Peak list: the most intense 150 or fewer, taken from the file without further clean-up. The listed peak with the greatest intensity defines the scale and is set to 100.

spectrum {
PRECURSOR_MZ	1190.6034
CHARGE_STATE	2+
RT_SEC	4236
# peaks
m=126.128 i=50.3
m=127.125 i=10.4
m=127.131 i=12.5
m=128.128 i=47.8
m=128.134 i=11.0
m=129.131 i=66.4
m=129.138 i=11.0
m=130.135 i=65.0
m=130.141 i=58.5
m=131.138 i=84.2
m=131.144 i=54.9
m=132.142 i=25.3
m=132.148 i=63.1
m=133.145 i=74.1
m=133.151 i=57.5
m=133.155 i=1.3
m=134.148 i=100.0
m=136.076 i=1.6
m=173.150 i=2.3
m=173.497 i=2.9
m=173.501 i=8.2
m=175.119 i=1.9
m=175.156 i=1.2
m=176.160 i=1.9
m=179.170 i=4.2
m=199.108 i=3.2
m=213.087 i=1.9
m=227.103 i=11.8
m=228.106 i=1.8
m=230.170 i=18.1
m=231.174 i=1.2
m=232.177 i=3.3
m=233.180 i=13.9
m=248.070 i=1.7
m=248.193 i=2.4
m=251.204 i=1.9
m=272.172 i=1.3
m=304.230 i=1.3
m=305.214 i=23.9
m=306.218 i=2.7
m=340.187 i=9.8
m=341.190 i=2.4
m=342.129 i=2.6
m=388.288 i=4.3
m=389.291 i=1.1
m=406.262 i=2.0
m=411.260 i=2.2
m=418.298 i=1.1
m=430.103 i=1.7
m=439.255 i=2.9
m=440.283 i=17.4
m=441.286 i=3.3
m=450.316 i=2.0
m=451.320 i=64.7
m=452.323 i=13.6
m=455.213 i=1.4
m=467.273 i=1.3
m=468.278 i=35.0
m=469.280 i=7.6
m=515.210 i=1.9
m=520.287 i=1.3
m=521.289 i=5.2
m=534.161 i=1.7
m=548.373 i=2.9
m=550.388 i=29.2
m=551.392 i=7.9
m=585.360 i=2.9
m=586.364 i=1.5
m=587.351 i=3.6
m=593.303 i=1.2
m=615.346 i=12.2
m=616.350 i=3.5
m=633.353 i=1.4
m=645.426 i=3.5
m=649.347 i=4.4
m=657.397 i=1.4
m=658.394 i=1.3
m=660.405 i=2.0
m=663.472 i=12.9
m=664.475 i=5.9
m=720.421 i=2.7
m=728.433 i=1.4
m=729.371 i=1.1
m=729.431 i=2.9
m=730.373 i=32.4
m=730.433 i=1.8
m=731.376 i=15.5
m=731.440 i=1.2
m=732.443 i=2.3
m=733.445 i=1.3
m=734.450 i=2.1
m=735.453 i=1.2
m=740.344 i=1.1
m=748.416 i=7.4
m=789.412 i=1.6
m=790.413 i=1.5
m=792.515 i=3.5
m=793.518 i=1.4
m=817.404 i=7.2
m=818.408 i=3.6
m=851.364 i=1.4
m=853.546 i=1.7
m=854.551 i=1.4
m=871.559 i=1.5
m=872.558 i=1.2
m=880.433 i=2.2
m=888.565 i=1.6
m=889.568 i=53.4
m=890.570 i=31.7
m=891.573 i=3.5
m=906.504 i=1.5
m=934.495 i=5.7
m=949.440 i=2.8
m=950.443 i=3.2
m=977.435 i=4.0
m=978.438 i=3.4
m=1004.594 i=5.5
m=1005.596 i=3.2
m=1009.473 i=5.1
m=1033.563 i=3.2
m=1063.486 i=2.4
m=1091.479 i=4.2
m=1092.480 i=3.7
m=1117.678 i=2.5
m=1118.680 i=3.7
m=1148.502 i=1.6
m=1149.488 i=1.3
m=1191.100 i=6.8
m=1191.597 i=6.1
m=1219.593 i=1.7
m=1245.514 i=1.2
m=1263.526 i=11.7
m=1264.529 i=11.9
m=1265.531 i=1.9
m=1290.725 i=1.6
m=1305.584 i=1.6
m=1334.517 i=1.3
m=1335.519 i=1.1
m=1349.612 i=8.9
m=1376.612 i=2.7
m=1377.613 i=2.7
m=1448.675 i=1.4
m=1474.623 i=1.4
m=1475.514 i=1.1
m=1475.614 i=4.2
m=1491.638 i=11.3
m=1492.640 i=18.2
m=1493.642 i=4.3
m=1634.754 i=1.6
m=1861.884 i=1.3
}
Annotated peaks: 451.320: y1 +K[TMTpro] | 550.388: y2 +V | 663.472: y3 +I | 792.515: y4 +E | 889.568: y5 +P | 1004.594: y6 +D | 1117.678: y7 +L | 468.278: b1 +[TMTpro]-Y | 615.346: b2 +F | 730.373: b3 +D | 817.404: b4 +S | 977.435: b5 +C[Carbamidomethyl] | 1091.479: b6 +N | 1148.502: b7 +G | 1263.526: b8 +D | 1376.612: b9 +L | 1491.638: b10 +D | 871.559: y5-H2O | 1245.514: b8-H2O | 1474.623: b10-NH3 | 440.283: a1 | 587.351: a2 | 789.412: a4 | 949.440: a5 | 1063.486: a6 | 199.108: int PE-CO | 213.087: int DP | 227.103: int PE | 248.070: int SC[Carbamidomethyl] | 340.187: int PEI | 342.129: int DPE | 439.255: int PEIV | 455.213: int LDPE | 136.076: Imm-Y | 305.214: intact tag | 126.128: reporter ion | 127.125: reporter ion | 127.131: reporter ion | 128.128: reporter ion | 128.134: reporter ion | 129.131: reporter ion | 129.138: reporter ion | 130.135: reporter ion | 130.141: reporter ion | 131.138: reporter ion | 131.144: reporter ion | 132.142: reporter ion | 132.148: reporter ion | 133.145: reporter ion | 133.151: reporter ion | 133.155: reporter ion | 134.148: reporter ion | 228.106: int PE iso1 | 306.218: intact tag iso1 | 341.190: int PEI iso1 | 441.286: a1 iso1 | 452.323: y1 iso1 | 469.280: b1 iso1 | 551.392: y2 iso1 | 616.350: b2 iso1 | 664.475: y3 iso1 | 731.376: b3 iso1 | 790.413: a4 iso1 | 793.518: y4 iso1 | 818.408: b4 iso1 | 872.558: y5-H2O iso1 | 890.570: y5 iso1 | 891.573: y5 iso2 | 950.443: a5 iso1 | 978.438: b5 iso1 | 1005.596: y6 iso1 | 1092.480: b6 iso1 | 1264.529: b8 iso1 | 1265.531: b8 iso2 | 1377.613: b9 iso1 | 1492.640: b10 iso1 | 1493.642: b10 iso2
Proposed sequence: [TMTpro]-YFDSC[Carbamidomethyl]NGDLDPEIVK[TMTpro] (0.99)
Modified residues: a TMTpro tag on the N-terminus, carbamidomethylation on C5 and a TMTpro tag on K15
Chemical formula: C93[13C]14H164N20[15N]4O34S
Theoretical neutral mass: 2379.1914 Da
Error: +0.4 ppm
Bonds covered: 14 of 14
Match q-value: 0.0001
Protein match: Cyclin-dependent kinase 5 (Cdk5, Q03114)
Residues: 90-104
Precursor neutral mass: 2379.192 Da
Order not shown by the fragments: none

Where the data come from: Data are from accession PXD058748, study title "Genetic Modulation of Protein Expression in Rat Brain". Origin (species): Rattus norvegicus. The sample: material: whole brain. The protein sample was treated with trypsin for digestion. The peptide ions were fragmented by HCD; the mass spectrometer was Orbitrap Fusion.